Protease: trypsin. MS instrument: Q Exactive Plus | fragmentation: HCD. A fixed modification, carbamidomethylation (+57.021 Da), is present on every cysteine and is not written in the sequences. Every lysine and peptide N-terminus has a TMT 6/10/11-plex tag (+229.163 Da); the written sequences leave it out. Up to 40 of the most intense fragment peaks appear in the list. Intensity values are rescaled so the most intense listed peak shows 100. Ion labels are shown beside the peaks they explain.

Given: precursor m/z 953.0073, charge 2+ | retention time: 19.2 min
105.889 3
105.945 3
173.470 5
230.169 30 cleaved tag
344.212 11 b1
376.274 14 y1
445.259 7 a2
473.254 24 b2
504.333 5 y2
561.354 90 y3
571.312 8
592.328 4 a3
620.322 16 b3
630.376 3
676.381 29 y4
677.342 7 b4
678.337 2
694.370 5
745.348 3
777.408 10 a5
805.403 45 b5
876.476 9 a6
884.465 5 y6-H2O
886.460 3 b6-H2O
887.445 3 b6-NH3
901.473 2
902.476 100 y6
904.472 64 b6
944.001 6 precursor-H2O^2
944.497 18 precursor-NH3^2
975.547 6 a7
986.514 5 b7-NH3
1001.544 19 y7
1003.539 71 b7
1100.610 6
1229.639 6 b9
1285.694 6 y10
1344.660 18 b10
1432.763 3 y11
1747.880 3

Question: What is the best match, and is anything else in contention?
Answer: NEFGQVVPEN[Deamidated]GQK (very strong, 99%)

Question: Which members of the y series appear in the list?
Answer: y1, y2, y3, y4, y6, y7, y10 and y11.